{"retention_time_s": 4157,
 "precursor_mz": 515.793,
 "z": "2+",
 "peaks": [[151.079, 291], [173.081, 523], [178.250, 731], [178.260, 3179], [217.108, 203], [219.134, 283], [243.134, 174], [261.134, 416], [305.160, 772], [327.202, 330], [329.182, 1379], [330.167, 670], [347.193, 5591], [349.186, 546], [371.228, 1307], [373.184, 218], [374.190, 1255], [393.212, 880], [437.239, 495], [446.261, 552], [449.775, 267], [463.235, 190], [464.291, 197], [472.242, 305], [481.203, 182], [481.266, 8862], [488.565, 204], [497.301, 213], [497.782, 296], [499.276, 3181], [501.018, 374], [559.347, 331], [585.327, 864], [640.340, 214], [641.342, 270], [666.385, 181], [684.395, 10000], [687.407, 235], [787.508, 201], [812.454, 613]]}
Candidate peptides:
1) TEIQLVQSL (0.99)
Elemental formula: C45H79N11O16
Intensity explained: 45%
Backbone bonds with an ion: 5 of 8
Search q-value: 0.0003
From protein: Ornithine decarboxylase (ODC1, P11926)
Taxon: Homo sapiens
Measured neutral mass: 1029.571 Da
Order taken from the database: T1-I3, S8-L9
Peak labels:
- b6, 684.395
- y3, 347.193
- y3-H2O, 329.182
- b5, 585.327
- y3-NH3, 330.167
- b7, 812.454
- y4, 446.261
- y5, 559.347
- b4, 472.242
- y2, 219.134
- y6, 687.407
- b6-H2O, 666.385
- EI internal, 243.134

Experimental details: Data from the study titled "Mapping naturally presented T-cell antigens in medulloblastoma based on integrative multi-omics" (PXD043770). The sample originates from Homo sapiens. Sample details: material: brain tumor tissue; clinical group: medulloblastoma; extract: HLA class I immunoprecipitation (W6/32). No protease step here; the peptides were measured undigested. MS instrument: Orbitrap Fusion Lumos | fragmentation: CID.